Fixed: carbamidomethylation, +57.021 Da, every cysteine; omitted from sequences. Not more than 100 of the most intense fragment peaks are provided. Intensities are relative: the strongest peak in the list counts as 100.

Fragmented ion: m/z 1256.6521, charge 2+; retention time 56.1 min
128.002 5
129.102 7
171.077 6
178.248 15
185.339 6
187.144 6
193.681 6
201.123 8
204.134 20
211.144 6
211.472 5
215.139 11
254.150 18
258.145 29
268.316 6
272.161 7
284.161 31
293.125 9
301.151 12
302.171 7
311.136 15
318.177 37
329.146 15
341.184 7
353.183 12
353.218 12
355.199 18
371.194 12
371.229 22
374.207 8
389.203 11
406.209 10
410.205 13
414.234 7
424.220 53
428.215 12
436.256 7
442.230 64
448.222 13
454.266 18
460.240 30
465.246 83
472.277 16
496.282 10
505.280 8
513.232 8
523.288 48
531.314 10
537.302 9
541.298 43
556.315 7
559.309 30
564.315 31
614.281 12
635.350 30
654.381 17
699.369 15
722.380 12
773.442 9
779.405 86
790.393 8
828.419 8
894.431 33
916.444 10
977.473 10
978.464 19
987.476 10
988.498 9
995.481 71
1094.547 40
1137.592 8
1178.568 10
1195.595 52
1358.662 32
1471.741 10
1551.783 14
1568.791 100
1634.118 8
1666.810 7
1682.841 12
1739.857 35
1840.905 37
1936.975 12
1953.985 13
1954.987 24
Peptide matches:
#1 STLSAVLTGNPLYTVTDGSAVFNGK, 99%
Molecular formula: C111H178N28O38
Calculated monoisotopic mass: 2511.2857 Da
Share of listed intensity explained: 71%
Source protein: Fe-S cluster assembly ATPase SufC (sufC, A0A2D3NC24)
Position in protein: 41-65
Observed mass: 2511.290 Da
Identified fragments:
  129.10 y1-H2O
  171.08 b2-H2O
  187.14 internal TL-CO
  201.12 internal LS
  204.13 y2
  211.14 internal PL
  215.14 internal TL
  254.15 internal LSA-H2O
  258.15 internal SAV
  272.16 internal LSA
  284.16 b3-H2O
  301.15 y3-NH3
  302.17 b3
  318.18 y3
  371.19 b4-H2O
  371.23 internal LSAV
  374.21 internal PLY
  389.20 b4
  442.23 b5-H2O
  448.22 y4-NH3
  460.24 b5
  465.25 y4
  531.31 a6
  541.30 b6-H2O
  559.31 b6
  564.32 y5
  635.35 y6
  654.38 b7-H2O
  722.38 y7
  773.44 b8
  779.41 y8
  894.43 y9
  977.47 y10-H2O
  995.48 y10
  1094.55 y11
  1178.57 y12-NH3
  1195.60 y12
  1358.66 y13
  1471.74 y14
  1568.79 y15
  1682.84 y16
  1739.86 y17
  1840.91 y18
  1936.98 y19-NH3
  1953.99 y19
  1954.99 y19 M+1

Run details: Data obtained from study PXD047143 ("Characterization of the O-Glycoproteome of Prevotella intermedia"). The sample was taken from Prevotella intermedia ATCC 25611 = DSM 20706. Sample details: strain: ATCC 25611. Digestion of the proteins employed trypsin. Spectra from Orbitrap Fusion Lumos.